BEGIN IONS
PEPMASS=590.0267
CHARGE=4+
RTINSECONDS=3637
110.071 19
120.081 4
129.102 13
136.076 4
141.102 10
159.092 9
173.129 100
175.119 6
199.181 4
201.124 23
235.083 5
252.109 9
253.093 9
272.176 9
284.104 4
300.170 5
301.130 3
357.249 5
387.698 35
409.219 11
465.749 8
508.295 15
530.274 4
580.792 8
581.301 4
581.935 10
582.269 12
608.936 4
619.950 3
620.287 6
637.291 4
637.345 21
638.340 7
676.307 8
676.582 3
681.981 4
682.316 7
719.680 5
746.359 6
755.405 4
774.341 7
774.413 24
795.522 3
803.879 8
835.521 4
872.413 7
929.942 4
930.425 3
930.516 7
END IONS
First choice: SLIWNHDSEDTEGVHEVFSR [very strong, 99%]
Formula: C102H149N29O36
Monoisotopic mass: 2356.0720 Da
Matched intensity: 67%
Bond coverage: 13 of 19
Species: Homo sapiens
Peaks accounted for: imm(H) at 110.071; imm(F) at 120.081; imm(W) at 159.092; a2 at 173.129; y1 at 175.119; b2 at 201.124; int. NH at 252.109; int. HD at 253.093; int. WN at 301.130; y6(2+) at 387.698; y3 at 409.219; y8(2+) at 465.749; y4 at 508.295; y9(2+) at 530.274; y10(2+) at 580.792; y15(3+) at 581.935; y15(3+) iso1 at 582.269; y16(3+) at 619.950; y16(3+) iso1 at 620.287; y5 at 637.345; y17(3+) at 681.981; y17(3+) iso1 at 682.316; y13(2+) at 746.359

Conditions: Material from Homo sapiens was analysed. Conditions of this sample: clinical group: histologically normal; time: adult; material: frontal cortex; extract: basic reversed-phase peptide fractionation; method: basic reversed-phase fractionation, LTQ Orbitrap Elite; fraction: 17. Note that fragmentation was by HCD.